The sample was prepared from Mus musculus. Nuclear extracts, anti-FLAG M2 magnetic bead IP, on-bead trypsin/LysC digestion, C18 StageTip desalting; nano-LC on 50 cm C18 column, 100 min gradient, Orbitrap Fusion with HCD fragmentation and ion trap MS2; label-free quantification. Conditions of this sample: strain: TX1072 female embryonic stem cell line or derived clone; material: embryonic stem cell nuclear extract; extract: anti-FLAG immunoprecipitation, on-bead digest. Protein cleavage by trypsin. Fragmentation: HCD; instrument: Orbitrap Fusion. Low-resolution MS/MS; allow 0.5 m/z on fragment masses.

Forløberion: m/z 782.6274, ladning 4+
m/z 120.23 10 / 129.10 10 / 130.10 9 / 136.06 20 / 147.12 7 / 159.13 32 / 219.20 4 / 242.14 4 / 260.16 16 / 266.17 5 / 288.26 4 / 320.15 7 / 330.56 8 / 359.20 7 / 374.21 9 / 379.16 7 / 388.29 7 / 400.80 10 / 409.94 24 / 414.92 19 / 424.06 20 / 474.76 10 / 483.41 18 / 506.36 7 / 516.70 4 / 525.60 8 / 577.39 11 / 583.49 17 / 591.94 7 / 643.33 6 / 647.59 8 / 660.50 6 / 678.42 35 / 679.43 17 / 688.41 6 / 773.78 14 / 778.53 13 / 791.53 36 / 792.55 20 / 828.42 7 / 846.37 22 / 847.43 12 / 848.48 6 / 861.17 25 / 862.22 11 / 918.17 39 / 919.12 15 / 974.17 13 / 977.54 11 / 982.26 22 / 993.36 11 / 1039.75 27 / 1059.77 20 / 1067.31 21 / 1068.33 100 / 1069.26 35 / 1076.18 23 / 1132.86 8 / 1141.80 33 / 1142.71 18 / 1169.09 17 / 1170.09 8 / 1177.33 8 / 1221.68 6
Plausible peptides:
1) HKDGSYSAFGDQNGEREGNTWLTAFVLK (0.99)
Backbone bonds with an ion: 17 of 27
Measured neutral mass: 3126.480 Da
Annotation:
- y19^2, 1068.33
- y16^2, 918.17
- y7, 791.53
- y6, 678.42
- y20^2, 1141.80
- imm. W, 159.13
- y18^2, 1039.75
- y15^2, 861.17
- b20^2, 1076.18
- y17^2, 982.26
- b8, 846.37
- b8^2, 424.06
- imm. Y, 136.06
- y7 M+1, 792.55
- b11^2, 583.49
- y6 M+1, 679.43
- b21^2, 1169.09
- y2, 260.16
- b8 M+1, 847.43
- y8, 977.54
- y5, 577.39
- b9, 993.36
- imm. F, 120.23
- y1-H2O, 129.10
- b12^2, 647.59
- y21^2, 1177.33
- y4, 506.36
- b8-H2O, 828.42
- y3, 359.20
- b7^2, 388.29
- y1, 147.12
- y6-H2O, 660.50
- b6, 688.41
- b2, 266.17
- y2-H2O, 242.14